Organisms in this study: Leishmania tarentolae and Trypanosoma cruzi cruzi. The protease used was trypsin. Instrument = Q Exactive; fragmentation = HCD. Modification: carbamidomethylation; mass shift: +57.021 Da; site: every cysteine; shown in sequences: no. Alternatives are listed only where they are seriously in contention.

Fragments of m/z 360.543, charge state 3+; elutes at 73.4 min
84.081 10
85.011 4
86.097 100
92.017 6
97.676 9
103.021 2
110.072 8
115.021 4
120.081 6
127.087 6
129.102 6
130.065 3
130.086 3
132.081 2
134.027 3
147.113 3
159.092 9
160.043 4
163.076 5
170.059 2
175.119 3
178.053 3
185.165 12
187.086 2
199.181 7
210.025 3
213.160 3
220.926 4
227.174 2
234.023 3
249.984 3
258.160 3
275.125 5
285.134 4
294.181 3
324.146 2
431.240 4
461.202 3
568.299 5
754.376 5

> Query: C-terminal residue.
Lysine (K).

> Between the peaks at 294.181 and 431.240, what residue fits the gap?
The spacing of 137.059 matches histidine (H), whose residue mass is 137.059.

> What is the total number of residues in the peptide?
The peptide is 8 residues long.

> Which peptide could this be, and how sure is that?
ILVWHHFK
Confidence: 99%

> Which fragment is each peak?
{"147.113": "y(1)+", "294.181": "y(2)+", "431.240": "y(3)+", "568.299": "y(4)+", "754.376": "y(5)+", "227.174": "b(2)+", "129.102": "y(1)-H2O+", "130.086": "y(1)-NH3+", "199.181": "a(2)+", "185.165": "int(LV-CO)", "213.160": "int(LV)", "275.125": "int(HH)", "285.134": "int(HF)", "324.146": "int(WH)", "461.202": "int(WHH)", "84.081": "imm. K-NH3", "86.097": "imm. L/I", "110.072": "imm. H", "120.081": "imm. F", "159.092": "imm. W"}

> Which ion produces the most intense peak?
Identity of m/z 86.097: imm. L/I - the immonium ion of leucine or isoleucine.

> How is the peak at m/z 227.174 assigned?
The signal at m/z 227.174 is annotated b(2)+: the first 2 residues (IL), charge 1+.